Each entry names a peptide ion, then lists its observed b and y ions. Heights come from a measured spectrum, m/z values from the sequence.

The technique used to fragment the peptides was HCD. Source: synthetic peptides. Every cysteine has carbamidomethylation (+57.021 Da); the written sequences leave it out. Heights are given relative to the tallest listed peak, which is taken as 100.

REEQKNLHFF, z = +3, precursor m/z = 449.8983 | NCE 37
<peaks>
- 166.086/46% y(1)
- 286.151/40% b(2)
- 313.155/30% y(2)
- 336.177/6% b(5) 2+
- 393.199/20% b(6) 2+
- 415.194/100% b(3)
- 449.741/18% b(7) 2+
- 450.214/29% y(3)
- 518.270/75% b(8) 2+
- 543.252/54% b(4)
- 563.298/2% y(4)
- 591.804/2% b(9) 2+
- 671.347/32% b(5)
- 677.341/7% y(5)
- 785.390/19% b(6)
- 805.436/4% y(6)
- 898.474/11% b(7)
</peaks>

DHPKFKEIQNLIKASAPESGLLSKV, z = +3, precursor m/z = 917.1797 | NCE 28
<peaks>
- 246.181/18% y(2)
- 253.093/100% b(2)
- 333.213/20% y(3)
- 350.146/4% b(3)
- 446.297/7% y(4)
- 619.320/5% b(10) 2+
- 643.869/14% y(13) 2+
- 675.862/25% b(11) 2+
- 703.435/6% y(7)
- 732.404/36% b(12) 2+
- 753.404/7% b(6)
- 796.451/13% b(13) 2+
- 813.975/5% y(16) 2+
- 831.970/27% b(14) 2+
- 832.477/14% y(8)
- 875.486/13% b(15) 2+
- 911.005/16% b(16) 2+
- 929.530/33% y(9)
- 995.531/5% b(8)
- 1000.567/9% y(10)
- 1024.052/10% b(18) 2+
- 1063.115/9% y(20) 2+
- 1087.599/22% y(11)
- 1096.079/10% b(20) 2+
- 1136.649/10% y(21) 2+
- 1152.621/15% b(21) 2+
- 1158.636/27% y(12)
- 1200.697/7% y(22) 2+
- 1209.163/20% b(22) 2+
- 1249.223/34% y(23) 2+
- 1286.731/16% y(13)
- 1399.816/6% y(14)
</peaks>

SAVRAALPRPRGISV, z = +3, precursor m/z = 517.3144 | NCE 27
<peaks>
- 118.086/55% y(1)
- 159.076/44% b(2)
- 205.118/100% y(2)
- 258.145/14% b(3)
- 278.664/18% b(6) 2+
- 335.206/10% b(7) 2+
- 414.246/13% b(4)
- 441.269/23% y(8) 2+
- 461.783/94% b(9) 2+
- 497.811/16% y(9) 2+
- 533.330/23% y(10) 2+
- 556.320/55% b(6)
- 568.849/59% y(11) 2+
- 628.378/57% y(6)
- 669.404/60% b(7)
</peaks>

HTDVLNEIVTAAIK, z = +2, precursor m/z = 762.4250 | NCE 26
<peaks>
- 147.113/26% y(1)
- 239.114/100% b(2)
- 260.197/24% y(2)
- 331.234/17% y(3)
- 354.141/27% b(3)
- 402.271/13% y(4)
- 453.209/38% b(4)
- 461.735/10% b(8) 2+
- 503.319/22% y(5)
- 511.269/11% b(9) 2+
- 561.793/16% b(10) 2+
- 566.293/30% b(5)
- 597.312/10% b(11) 2+
- 602.387/14% y(6)
- 632.830/21% b(12) 2+
- 680.336/12% b(6)
- 693.896/2% y(13) 2+
- 715.471/15% y(7)
- 809.379/20% b(7)
- 844.514/13% y(8)
- 922.463/16% b(8)
- 958.557/41% y(9)
- 1021.531/18% b(9)
- 1071.641/44% y(10)
- 1122.579/6% b(10)
- 1170.709/22% y(11)
- 1193.616/9% b(11)
- 1264.653/27% b(12)
- 1285.736/64% y(12)
- 1377.737/11% b(13)
- 1386.784/31% y(13)
</peaks>

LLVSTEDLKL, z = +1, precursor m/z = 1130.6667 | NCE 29
<peaks>
- 227.175/40% b(2)
- 260.197/19% y(2)
- 326.244/22% b(3)
- 373.281/11% y(3)
- 413.276/12% b(4)
- 488.308/21% y(4)
- 514.324/6% b(5)
- 617.350/16% y(5)
- 643.366/6% b(6)
- 718.398/16% y(6)
- 758.393/100% b(7)
- 805.430/33% y(7)
- 871.477/33% b(8)
- 904.499/21% y(8)
- 999.572/14% b(9)
- 1017.583/19% y(9)
</peaks>

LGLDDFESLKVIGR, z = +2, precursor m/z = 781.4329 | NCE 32
<peaks>
- 171.113/25% b(2)
- 175.119/18% y(1)
- 232.140/46% y(2)
- 284.197/12% b(3)
- 345.224/51% y(3)
- 386.756/6% y(7) 2+
- 399.224/22% b(4)
- 444.293/56% y(4)
- 451.277/6% y(8) 2+
- 514.251/16% b(5)
- 524.811/24% y(9) 2+
- 572.388/53% y(5)
- 582.325/33% y(10) 2+
- 639.838/54% y(11) 2+
- 661.319/2% b(6)
- 685.472/29% y(6)
- 696.380/48% y(12) 2+
- 724.891/78% y(13) 2+
- 772.504/100% y(7)
- 790.362/3% b(7)
- 877.394/6% b(8)
- 901.547/94% y(8)
- 1048.615/72% y(9)
- 1118.573/6% b(10)
- 1163.642/56% y(10)
- 1217.641/14% b(11)
- 1278.669/61% y(11)
- 1330.725/9% b(12)
- 1391.753/6% y(12)
- 1448.774/7% y(13)
</peaks>

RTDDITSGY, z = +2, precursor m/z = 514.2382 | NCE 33
<peaks>
- 182.081/100% y(1)
- 239.103/61% y(2)
- 244.609/1% b(4) 2+
- 258.156/1% b(2)
- 301.151/1% b(5) 2+
- 326.135/14% y(3)
- 351.674/6% b(6) 2+
- 373.183/10% b(3)
- 427.182/3% y(4)
- 488.210/92% b(4)
- 601.294/45% b(5)
- 702.342/31% b(6)
- 789.374/26% b(7)
- 846.395/37% b(8)
</peaks>

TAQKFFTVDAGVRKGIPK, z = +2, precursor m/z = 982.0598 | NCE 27
<peaks>
- 244.166/31% y(2)
- 301.151/9% b(3)
- 414.271/7% y(4)
- 429.246/10% b(4)
- 576.314/23% b(5)
- 723.382/13% b(6)
- 831.988/15% y(15) 2+
- 854.557/9% y(8)
- 860.481/100% b(16) 2+
- 896.017/19% y(16) 2+
- 909.007/16% b(17) 2+
- 923.499/7% b(8)
- 925.594/49% y(9)
- 1038.526/22% b(9)
- 1040.621/21% y(10)
- 1139.690/10% y(11)
- 1240.737/13% y(12)
- 1387.806/26% y(13)
- 1534.874/20% y(14)
</peaks>

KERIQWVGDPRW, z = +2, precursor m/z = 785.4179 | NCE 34
<peaks>
- 205.097/1% y(1)
- 258.145/1% b(2)
- 361.198/1% y(2)
- 414.246/2% b(3)
- 458.251/100% y(3)
- 527.330/1% b(4)
- 556.796/1% b(9) 2+
- 655.389/1% b(5)
- 656.849/1% y(10) 2+
- 683.373/1% b(11) 2+
- 729.368/1% y(6)
- 841.468/1% b(6)
- 915.447/1% y(7)
- 940.536/1% b(7)
- 997.558/1% b(8)
- 1043.506/1% y(8)
- 1112.585/57% b(9)
- 1156.590/1% y(9)
</peaks>